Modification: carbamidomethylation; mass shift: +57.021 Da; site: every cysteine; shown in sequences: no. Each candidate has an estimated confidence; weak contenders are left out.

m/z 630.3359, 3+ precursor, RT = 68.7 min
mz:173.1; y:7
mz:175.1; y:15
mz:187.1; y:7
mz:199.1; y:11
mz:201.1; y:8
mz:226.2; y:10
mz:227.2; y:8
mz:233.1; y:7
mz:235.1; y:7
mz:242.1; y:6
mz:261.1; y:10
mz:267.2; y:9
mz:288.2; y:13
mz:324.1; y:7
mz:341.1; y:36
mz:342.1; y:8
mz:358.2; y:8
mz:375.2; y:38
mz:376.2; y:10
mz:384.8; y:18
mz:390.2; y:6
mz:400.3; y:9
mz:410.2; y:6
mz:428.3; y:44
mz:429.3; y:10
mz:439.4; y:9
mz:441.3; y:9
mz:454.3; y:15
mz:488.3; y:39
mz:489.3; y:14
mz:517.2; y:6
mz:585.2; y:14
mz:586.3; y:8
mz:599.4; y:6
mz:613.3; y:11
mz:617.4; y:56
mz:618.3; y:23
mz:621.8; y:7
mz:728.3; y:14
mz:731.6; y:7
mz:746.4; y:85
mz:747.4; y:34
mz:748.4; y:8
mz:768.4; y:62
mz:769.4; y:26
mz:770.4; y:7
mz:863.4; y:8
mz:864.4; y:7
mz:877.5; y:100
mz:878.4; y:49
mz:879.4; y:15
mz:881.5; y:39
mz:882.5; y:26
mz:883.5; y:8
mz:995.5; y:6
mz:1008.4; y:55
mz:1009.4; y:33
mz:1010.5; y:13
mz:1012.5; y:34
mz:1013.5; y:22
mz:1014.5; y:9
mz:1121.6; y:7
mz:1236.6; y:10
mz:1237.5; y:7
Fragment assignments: y1 = 175.1, y2 = 288.2, y3 = 375.2, y4 = 488.3, y5 = 617.4, y6 = 746.4, y7 = 877.5, y7(2+) = 439.4, y8 = 1008.4, y9 = 1121.6, y10 = 1236.6, y12(2+) = 731.6, b2 = 242.1, b4 = 428.3, b7 = 768.4, b7(2+) = 384.8, b8(2+) = 441.3, b9 = 1012.5, y3-NH3 = 358.2, y5-H2O = 599.4, y6-H2O = 728.3, b8-H2O = 863.4, b9-NH3 = 995.5, a4 = 400.3, y3+i = 376.2, b4+i = 429.3, y4+i = 489.3, y5+i = 618.3, y6+i = 747.4, b7+i = 769.4, y7+i = 878.4, y8+i = 1009.4, b9+i = 1013.5, y10+i = 1237.5
Leading candidate: KLSVPQDLMMEELSLR (99%)
PTMs: none
Formula: C81H141N21O26S2
Share of listed intensity explained: 72%
Protein match: Myozenin-3 (MYOZ3, Q8TDC0)
Protein positions: 29-44
Species: Homo sapiens
Order taken from the database: K1-L2, S3-V4, P5-Q6

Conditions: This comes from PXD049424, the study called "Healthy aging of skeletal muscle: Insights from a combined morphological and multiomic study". The material is from Homo sapiens. Conditions of this sample: material: skeletal muscle biopsy; clinical group: healthy (no neuromuscular disorder); extract: whole tissue protein lysate, tryptic digest. The protease here was trypsin. Run on Orbitrap Fusion Lumos, fragmented with HCD. Fragments were measured at unit resolution, so match them within 0.5 m/z.